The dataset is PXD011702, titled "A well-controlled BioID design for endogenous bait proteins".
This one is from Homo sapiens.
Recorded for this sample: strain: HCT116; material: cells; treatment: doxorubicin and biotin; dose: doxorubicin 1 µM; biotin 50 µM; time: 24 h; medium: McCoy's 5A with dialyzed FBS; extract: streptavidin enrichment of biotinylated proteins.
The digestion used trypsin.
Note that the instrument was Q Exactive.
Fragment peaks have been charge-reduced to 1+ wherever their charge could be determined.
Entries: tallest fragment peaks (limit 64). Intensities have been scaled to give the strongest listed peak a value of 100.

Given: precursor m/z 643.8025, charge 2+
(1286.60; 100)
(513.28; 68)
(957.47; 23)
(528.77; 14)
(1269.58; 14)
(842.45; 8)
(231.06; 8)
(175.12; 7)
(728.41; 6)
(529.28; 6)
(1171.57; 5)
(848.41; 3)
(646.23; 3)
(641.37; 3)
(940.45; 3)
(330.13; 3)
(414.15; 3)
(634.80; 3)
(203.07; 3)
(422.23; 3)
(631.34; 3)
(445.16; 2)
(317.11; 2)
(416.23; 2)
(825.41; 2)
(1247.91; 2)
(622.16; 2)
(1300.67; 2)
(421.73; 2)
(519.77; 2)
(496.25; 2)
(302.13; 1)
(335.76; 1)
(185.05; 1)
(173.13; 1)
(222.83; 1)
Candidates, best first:
  DDVDNSKPGPSR: 0.99
Formula: C51H83N17O22; Share of listed intensity explained: 87%; Bonds covered: 9 of 11; Order not fixed by the main ion series: G9-S11
Assignments: 1286.60 = precursor, 513.28 = y5, 957.47 = y9, 528.77 = y10²⁺, 842.45 = y8, 231.06 = b2, 175.12 = y1, 728.41 = y7, 1171.57 = y11, 646.23 = b6, 641.37 = y6, 940.45 = y9-NH3, 330.13 = b3, 634.80 = precursor-H2O²⁺, 203.07 = a2, 445.16 = b4, 317.11 = int(DNS), 416.23 = y4, 825.41 = y8-NH3, 421.73 = y8²⁺, 519.77 = y10-H2O²⁺, 496.25 = y5-NH3, 302.13 = a3